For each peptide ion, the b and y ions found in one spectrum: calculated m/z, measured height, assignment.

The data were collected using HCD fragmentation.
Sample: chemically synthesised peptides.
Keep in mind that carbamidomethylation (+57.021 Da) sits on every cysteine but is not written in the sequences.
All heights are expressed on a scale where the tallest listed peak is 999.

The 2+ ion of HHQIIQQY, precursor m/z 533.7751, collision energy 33
- m=182.081 h=999 <y1>
- m=275.125 h=130 <b2>
- m=310.140 h=170 <y2>
- m=379.209 h=210 <b6^2+>
- m=403.184 h=529 <b3>
- m=438.198 h=60 <y3>
- m=465.246 h=70 <y7^2+>
- m=516.268 h=430 <b4>
- m=629.352 h=420 <b5>
- m=757.410 h=250 <b6>

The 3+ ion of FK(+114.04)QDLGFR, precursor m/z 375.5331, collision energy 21
- m=175.119 h=50 <y1>
- m=190.108 h=20 <y3^2+>
- m=246.650 h=20 <y4^2+>
- m=259.640 h=10 <b3^2+>
- m=317.153 h=80 <b4^2+>
- m=322.187 h=90 <y2>
- m=368.193 h=10 <y6^2+>
- m=373.695 h=10 <b5^2+>
- m=379.209 h=999 <y3>
- m=390.214 h=70 <b2>
- m=489.262 h=30 <y7^2+>
- m=492.293 h=100 <y4>
- m=518.272 h=30 <b3>
- m=607.320 h=60 <y5>
- m=633.299 h=320 <b4>
- m=735.378 h=30 <y6>

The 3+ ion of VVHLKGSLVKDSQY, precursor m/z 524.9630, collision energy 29
- m=182.081 h=999 <y1>
- m=199.144 h=330 <b2>
- m=289.195 h=30 <b5^2+>
- m=310.140 h=30 <y2>
- m=336.203 h=390 <b3>
- m=361.221 h=50 <b7^2+>
- m=397.172 h=40 <y3>
- m=417.763 h=130 <b8^2+>
- m=449.287 h=140 <b4>
- m=467.298 h=100 <b9^2+>
- m=531.345 h=40 <b10^2+>
- m=562.801 h=30 <y10^2+>
- m=577.382 h=40 <b5>
- m=619.343 h=90 <y11^2+>
- m=632.375 h=100 <b12^2+>
- m=634.404 h=20 <b6>
- m=640.294 h=130 <y5>
- m=687.872 h=679 <y12^2+>
- m=696.404 h=240 <b13^2+>
- m=721.436 h=30 <b7>
- m=737.407 h=80 <y13^2+>
- m=739.362 h=120 <y6>
- m=834.520 h=50 <b8>
- m=852.446 h=20 <y7>
- m=933.588 h=80 <b9>
- m=996.500 h=40 <y9>
- m=1124.595 h=50 <y10>

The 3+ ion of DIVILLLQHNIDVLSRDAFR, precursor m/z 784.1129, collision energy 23
- m=175.119 h=73 <y1>
- m=229.118 h=363 <b2>
- m=328.187 h=454 <b3>
- m=393.224 h=91 <y3>
- m=441.271 h=472 <b4>
- m=482.272 h=327 <y8^2+>
- m=554.355 h=345 <b5>
- m=653.349 h=91 <y11^2+>
- m=667.439 h=327 <b6>
- m=721.879 h=509 <y12^2+>
- m=785.908 h=563 <y13^2+>
- m=842.450 h=963 <y14^2+>
- m=898.992 h=872 <y15^2+>
- m=955.534 h=999 <y16^2+>
- m=979.557 h=91 <b17^2+>
- m=1012.076 h=436 <y17^2+>
- m=1061.610 h=291 <y18^2+>
- m=1387.794 h=73 <b12>

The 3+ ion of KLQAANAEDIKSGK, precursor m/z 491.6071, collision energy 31
- m=147.113 h=291 <y1>
- m=204.134 h=146 <y2>
- m=242.186 h=208 <b2>
- m=256.663 h=62 <b5^2+>
- m=266.676 h=416 <y5^2+>
- m=291.166 h=666 <y3>
- m=313.685 h=125 <b6^2+>
- m=324.190 h=208 <y6^2+>
- m=349.203 h=125 <b7^2+>
- m=370.245 h=208 <b3>
- m=388.711 h=125 <y7^2+>
- m=413.725 h=21 <b8^2+>
- m=419.261 h=541 <y4>
- m=424.230 h=187 <y8^2+>
- m=441.282 h=312 <b4>
- m=481.251 h=104 <y9^2+>
- m=512.319 h=458 <b5>
- m=516.770 h=125 <y10^2+>
- m=532.345 h=395 <y5>
- m=552.288 h=187 <y11^2+>
- m=616.318 h=208 <y12^2+>
- m=626.362 h=541 <b6>
- m=635.344 h=21 <b12^2+>
- m=647.372 h=999 <y6>
- m=663.854 h=62 <b13^2+>
- m=672.859 h=291 <y13^2+>
- m=697.399 h=395 <b7>
- m=776.415 h=437 <y7>
- m=826.442 h=62 <b8>
- m=847.452 h=187 <y8>
- m=941.469 h=187 <b9>
- m=961.495 h=83 <y9>
- m=1032.532 h=62 <y10>
- m=1054.553 h=42 <b10>
- m=1103.569 h=83 <y11>

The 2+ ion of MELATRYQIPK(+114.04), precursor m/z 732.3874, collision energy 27
- m=261.090 h=60 <b2>
- m=261.156 h=40 <y1>
- m=358.208 h=999 <y2>
- m=374.174 h=20 <b3>
- m=471.293 h=50 <y3>
- m=497.245 h=10 <b8^2+>
- m=702.360 h=20 <b6>
- m=865.424 h=20 <b7>
- m=918.516 h=10 <y6>
- m=993.482 h=110 <b8>
- m=1019.563 h=40 <y7>
- m=1090.600 h=50 <y8>
- m=1106.566 h=769 <b9>
- m=1203.684 h=40 <y9>

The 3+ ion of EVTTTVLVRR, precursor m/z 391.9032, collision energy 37
- m=175.119 h=999 <y1>
- m=229.118 h=33 <b2>
- m=272.190 h=55 <y4^2+>
- m=321.724 h=111 <y5^2+>
- m=372.248 h=289 <y6^2+>
- m=422.772 h=278 <y7^2+>
- m=430.288 h=55 <y3>
- m=473.296 h=300 <y8^2+>
- m=543.373 h=122 <y4>
- m=642.441 h=44 <y5>
- m=743.489 h=44 <y6>

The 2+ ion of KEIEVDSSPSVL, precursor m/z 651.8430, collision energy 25
- m=132.102 h=180 <y1>
- m=231.170 h=291 <y2>
- m=371.229 h=69 <b3>
- m=415.255 h=638 <y4>
- m=444.719 h=28 <b8^2+>
- m=493.245 h=42 <b9^2+>
- m=500.271 h=111 <b4>
- m=502.287 h=83 <y5>
- m=536.761 h=208 <b10^2+>
- m=586.296 h=97 <b11^2+>
- m=589.319 h=28 <y6>
- m=599.340 h=416 <b5>
- m=704.346 h=83 <y7>
- m=714.367 h=125 <b6>
- m=801.399 h=166 <b7>
- m=803.415 h=42 <y8>
- m=888.431 h=999 <b8>
- m=932.457 h=28 <y9>
- m=985.484 h=28 <b9>
- m=1072.516 h=999 <b10>
- m=1171.584 h=416 <b11>

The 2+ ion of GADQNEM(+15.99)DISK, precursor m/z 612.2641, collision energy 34
- m=129.066 h=509 <b2>
- m=147.113 h=420 <y1>
- m=234.145 h=999 <y2>
- m=244.093 h=839 <b3>
- m=347.229 h=250 <y3>
- m=372.151 h=50 <b4>
- m=462.256 h=300 <y4>
- m=609.291 h=350 <y5>
- m=738.334 h=390 <y6>
- m=852.377 h=849 <y7>
- m=980.435 h=110 <y8>
- m=1095.462 h=160 <y9>

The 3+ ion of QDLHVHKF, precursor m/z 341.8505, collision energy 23
- m=166.086 h=270 <y1>
- m=216.124 h=50 <y3^2+>
- m=244.093 h=30 <b2>
- m=247.622 h=10 <b4^2+>
- m=265.658 h=280 <y4^2+>
- m=294.181 h=410 <y2>
- m=334.187 h=999 <y5^2+>
- m=357.177 h=80 <b3>
- m=390.729 h=609 <y6^2+>
- m=429.733 h=420 <b7^2+>
- m=431.240 h=430 <y3>
- m=448.243 h=759 <y7^2+>
- m=494.236 h=40 <b4>
- m=530.309 h=210 <y4>
- m=667.367 h=60 <y5>
- m=730.363 h=20 <b6>

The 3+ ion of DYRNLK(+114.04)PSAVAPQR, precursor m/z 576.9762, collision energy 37
- m=175.119 h=80 <y1>
- m=200.619 h=20 <y3^2+>
- m=279.098 h=20 <b2>
- m=400.230 h=190 <y3>
- m=413.233 h=30 <y8^2+>
- m=435.199 h=60 <b3>
- m=452.735 h=30 <b6^2+>
- m=471.267 h=240 <y4>
- m=549.242 h=130 <b4>
- m=570.336 h=240 <y5>
- m=641.373 h=250 <y6>
- m=662.326 h=220 <b5>
- m=725.916 h=20 <y12^2+>
- m=728.405 h=320 <y7>
- m=807.447 h=90 <y13^2+>
- m=825.458 h=999 <y8>
- m=904.464 h=170 <b6>